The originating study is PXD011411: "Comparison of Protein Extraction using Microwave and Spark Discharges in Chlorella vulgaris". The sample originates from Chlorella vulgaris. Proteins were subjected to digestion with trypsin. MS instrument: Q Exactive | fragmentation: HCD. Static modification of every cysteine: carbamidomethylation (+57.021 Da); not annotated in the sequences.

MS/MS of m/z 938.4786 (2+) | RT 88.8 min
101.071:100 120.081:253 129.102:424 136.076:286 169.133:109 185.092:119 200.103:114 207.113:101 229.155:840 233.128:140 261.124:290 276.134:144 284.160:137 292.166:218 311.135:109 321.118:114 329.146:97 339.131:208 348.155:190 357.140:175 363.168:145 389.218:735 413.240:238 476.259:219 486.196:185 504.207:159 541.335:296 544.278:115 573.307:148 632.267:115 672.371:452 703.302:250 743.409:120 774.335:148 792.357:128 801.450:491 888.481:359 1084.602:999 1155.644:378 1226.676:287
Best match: EGTSFQAAPVSPYKPSPL
Reliability: 0.90
Runners-up: nothing close
Modifications: none | Chemical formula: C86H130N20O27 | Calculated mass: 1874.9414 Da | Cleavages seen: 8 of 17 | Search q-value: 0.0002 | Source protein: Uncharacterized protein (D9Q98_003643, A0A9D4TUF2) | Order not fixed by the main ion series: E1-Q6, P9-V10, P12-Y13, P15-S16, P17-L18
What each peak is:
101.071  immonium Q
120.081  immonium F
136.076  immonium Y
185.092  internal SP
200.103  internal QA
229.155  y2
233.128  internal PY-28
261.124  internal PY
276.134  internal FQ
284.160  internal PVS
292.166  internal YK
348.155  internal SPY
357.140  b4-18
363.168  internal SFQ
389.218  internal PYK
413.240  y4
504.207  b5-18
541.335  y5
544.278  internal PVSPY
573.307  internal PYKPS
632.267  b6-18
672.371  internal PVSPYK
703.302  b7-18
774.335  b8-18
792.357  b8
801.450  y7
888.481  y8
1084.602  y10
1155.644  y11
1226.676  y12